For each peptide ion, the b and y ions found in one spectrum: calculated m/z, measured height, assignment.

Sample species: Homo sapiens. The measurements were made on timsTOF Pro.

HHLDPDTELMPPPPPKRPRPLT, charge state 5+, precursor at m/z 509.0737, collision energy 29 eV
- 252.122[71] = b4^2
- 275.125[51] = b2
- 330.202[46] = y3
- 358.162[89] = b6^2
- 408.685[69] = b7^2
- 473.207[36] = b8^2
- 482.806[51] = y8^2
- 503.236[100] = b4
- 531.333[69] = y9^2
- 579.859[70] = y10^2
- 583.356[72] = y5
- 600.289[30] = b5
- 628.385[80] = y11^2
- 715.316[35] = b6
- 789.375[30] = b14^2
- 816.363[53] = b7
- 867.552[53] = y7
- 945.406[59] = b8
- 1255.763[44] = y11

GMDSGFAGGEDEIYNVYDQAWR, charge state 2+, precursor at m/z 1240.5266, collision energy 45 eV
- 361.198[90] = y2
- 432.235[48] = y3
- 448.150[100] = b5
- 560.294[31] = y4
- 595.218[86] = b6
- 675.321[90] = y5
- 723.277[40] = b8
- 780.298[78] = b9
- 838.384[55] = y6
- 1214.559[57] = y9
- 1456.686[29] = y11

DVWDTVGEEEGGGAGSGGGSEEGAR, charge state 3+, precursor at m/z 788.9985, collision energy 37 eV
- 401.182[57] = b3
- 432.220[93] = y4
- 482.210[90] = y11^2
- 516.209[61] = b4
- 561.263[55] = y5
- 603.261[94] = y15^2
- 617.257[70] = b5
- 648.295[30] = y6
- 667.782[87] = y16^2
- 705.316[36] = y7
- 716.325[55] = b6
- 732.303[94] = y17^2
- 762.338[66] = y8
- 773.346[40] = b7
- 796.825[61] = y18^2
- 819.359[52] = y9
- 874.870[76] = y20^2
- 902.389[31] = b8
- 906.391[69] = y10
- 963.413[100] = y11
- 1034.450[69] = y12
- 1205.514[23] = y15

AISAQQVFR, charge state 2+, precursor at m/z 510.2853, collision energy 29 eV
- 322.187[31] = y2
- 421.256[20] = y3
- 549.314[36] = y4
- 599.315[25] = b6
- 677.373[52] = y5
- 748.410[57] = y6
- 835.442[100] = y7

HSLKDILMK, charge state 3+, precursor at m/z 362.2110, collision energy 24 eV
- 278.153[73] = y2
- 291.156[100] = b5^2
- 338.182[64] = b3
- 347.698[53] = b6^2
- 391.237[51] = y3
- 466.277[77] = b4
- 581.304[16] = b5
- 694.388[45] = b6
- 747.443[34] = y6

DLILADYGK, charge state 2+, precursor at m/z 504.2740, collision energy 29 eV
- 342.202[35] = b3
- 367.198[56] = y3
- 482.225[26] = y4
- 526.324[26] = b5
- 553.262[100] = y5
- 666.346[100] = y6
- 779.430[36] = y7

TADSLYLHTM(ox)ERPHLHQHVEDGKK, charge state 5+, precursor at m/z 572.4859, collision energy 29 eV
- 332.229[65] = y3
- 406.717[82] = y7^2
- 447.256[41] = y4
- 451.224[49] = b8^2
- 539.275[100] = y9^2
- 576.299[70] = y5
- 651.298[43] = b6
- 675.367[90] = y6
- 812.426[48] = y7
- 1190.628[41] = y10

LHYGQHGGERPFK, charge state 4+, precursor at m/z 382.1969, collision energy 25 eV
- 251.150[50] = b2
- 300.150[86] = b5^2
- 367.203[28] = y6^2
- 391.234[79] = y3
- 395.714[72] = y7^2
- 397.191[66] = b7^2
- 425.701[81] = b8^2
- 464.243[50] = y8^2
- 733.399[100] = y6
- 790.421[61] = y7

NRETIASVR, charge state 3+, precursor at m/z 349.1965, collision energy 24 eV
- 271.151[47] = b2
- 274.187[43] = y2
- 343.185[44] = b6^2
- 361.219[62] = y3
- 400.194[56] = b3
- 432.257[100] = y4
- 466.270[72] = y8^2
- 501.242[82] = b4
- 545.341[40] = y5
- 614.326[30] = b5

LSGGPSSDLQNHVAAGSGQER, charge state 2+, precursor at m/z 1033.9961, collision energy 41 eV
- 489.242[93] = y4
- 633.295[55] = y6
- 701.310[72] = b8
- 704.332[86] = y7
- 775.369[96] = y8
- 874.438[100] = y9
- 1011.497[81] = y10
- 1125.540[46] = y11
- 1253.598[41] = y12

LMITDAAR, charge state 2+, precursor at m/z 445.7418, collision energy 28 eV
- 245.132[25] = b2
- 317.193[30] = y3
- 358.216[20] = b3
- 432.220[20] = y4
- 533.268[26] = y5
- 646.352[100] = y6
- 777.392[23] = y7

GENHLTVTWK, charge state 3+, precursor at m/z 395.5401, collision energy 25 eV
- 333.192[49] = y2
- 434.240[75] = y3
- 438.173[68] = b4
- 442.753[59] = y7^2
- 499.775[100] = y8^2
- 533.308[42] = y4
- 551.257[69] = b5
- 634.356[70] = y5
- 652.305[51] = b6
- 747.440[37] = y6